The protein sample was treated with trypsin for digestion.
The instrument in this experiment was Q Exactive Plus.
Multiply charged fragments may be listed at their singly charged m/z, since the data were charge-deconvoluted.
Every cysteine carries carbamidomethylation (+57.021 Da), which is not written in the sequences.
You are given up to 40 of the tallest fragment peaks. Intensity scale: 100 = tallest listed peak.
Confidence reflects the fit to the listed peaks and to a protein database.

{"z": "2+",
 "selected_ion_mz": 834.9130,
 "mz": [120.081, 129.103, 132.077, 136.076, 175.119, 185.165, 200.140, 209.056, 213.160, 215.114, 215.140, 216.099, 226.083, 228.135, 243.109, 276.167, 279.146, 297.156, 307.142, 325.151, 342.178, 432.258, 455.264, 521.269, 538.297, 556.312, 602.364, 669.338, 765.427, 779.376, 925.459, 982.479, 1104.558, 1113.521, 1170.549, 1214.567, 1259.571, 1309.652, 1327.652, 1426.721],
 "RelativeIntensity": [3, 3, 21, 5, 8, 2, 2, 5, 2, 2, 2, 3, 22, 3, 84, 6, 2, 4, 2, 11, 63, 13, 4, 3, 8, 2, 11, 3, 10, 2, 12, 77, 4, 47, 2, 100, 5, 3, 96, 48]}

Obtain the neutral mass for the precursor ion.
Subtract 1.00728 from the m/z and multiply the result by 2: 1667.811 Da.

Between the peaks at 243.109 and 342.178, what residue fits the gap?
Spacing 99.069 -> valine (V), residue mass 99.068.

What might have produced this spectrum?
NQVLTMGCYGIGVTR (almost certain)

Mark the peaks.
136.08 = imm. Y, 175.12 = y(1), 185.17 = VL-CO internal, 200.14 = QV-CO internal, 213.16 = VL internal, 215.11 = a(2), 215.14 = LT internal, 226.08 = b(2)-NH3, 228.14 = QV internal, 243.11 = b(2), 276.17 = y(2), 325.15 = b(3)-NH3, 342.18 = b(3), 432.26 = y(4), 455.26 = b(4), 538.30 = b(5)-H2O, 556.31 = b(5), 602.36 = y(6), 669.34 = b(6)-H2O, 765.43 = y(7), 925.46 = y(8), 982.48 = y(9), 1113.52 = y(10), 1214.57 = y(11), 1309.65 = y(12)-H2O, 1327.65 = y(12), 1426.72 = y(13)